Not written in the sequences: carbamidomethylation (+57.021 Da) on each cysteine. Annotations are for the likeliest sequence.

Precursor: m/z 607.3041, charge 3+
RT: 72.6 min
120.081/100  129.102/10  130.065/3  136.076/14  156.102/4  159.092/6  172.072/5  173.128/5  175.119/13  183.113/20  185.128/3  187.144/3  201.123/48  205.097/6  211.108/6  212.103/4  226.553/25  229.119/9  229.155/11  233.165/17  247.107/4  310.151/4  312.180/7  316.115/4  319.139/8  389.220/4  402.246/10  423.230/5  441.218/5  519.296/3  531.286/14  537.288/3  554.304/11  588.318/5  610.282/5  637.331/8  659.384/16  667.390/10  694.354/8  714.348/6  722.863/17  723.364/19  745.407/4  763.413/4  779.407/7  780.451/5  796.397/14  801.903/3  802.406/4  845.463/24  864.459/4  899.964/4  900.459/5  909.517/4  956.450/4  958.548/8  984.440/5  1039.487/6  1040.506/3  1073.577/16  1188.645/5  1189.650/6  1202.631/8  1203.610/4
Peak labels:
| m/z | ion |
|---|---|
| 120.08 | imm. F |
| 159.09 | imm. W |
| 172.07 | internal GN |
| 175.12 | y1 |
| 201.12 | a2 |
| 205.10 | internal FG |
| 211.11 | b2-H2O |
| 229.12 | b2 |
| 316.12 | internal AED |
| 319.14 | internal FGN |
| 402.25 | y4 |
| 531.29 | y5 |
| 537.29 | y9²⁺ |
| 637.33 | y11²⁺ |
| 659.38 | y6 |
| 694.35 | y12²⁺ |
| 714.35 | y13-NH3²⁺ |
| 722.86 | y13²⁺ |
| 723.36 | y13²⁺+i |
| 796.40 | y14²⁺ |
| 845.46 | y7 |
| 958.55 | y8 |
| 1073.58 | y9 |
Peptide: EVFGNAEDIWKEGGIR
Chance of being right: 99%
Modifications: none
Calculated monoisotopic mass: 1818.8901 Da
Error: +0.2 ppm
Bond coverage: 11 of 15
Precursor neutral mass: 1818.890 Da

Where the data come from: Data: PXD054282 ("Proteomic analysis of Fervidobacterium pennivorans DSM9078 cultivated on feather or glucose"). Species sampled: Fervidobacterium pennivorans DSM 9078. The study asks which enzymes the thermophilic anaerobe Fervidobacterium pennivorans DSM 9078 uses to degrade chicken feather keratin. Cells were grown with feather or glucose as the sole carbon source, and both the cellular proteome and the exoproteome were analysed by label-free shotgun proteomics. The digestion used trypsin. Run on Orbitrap Exploris 480.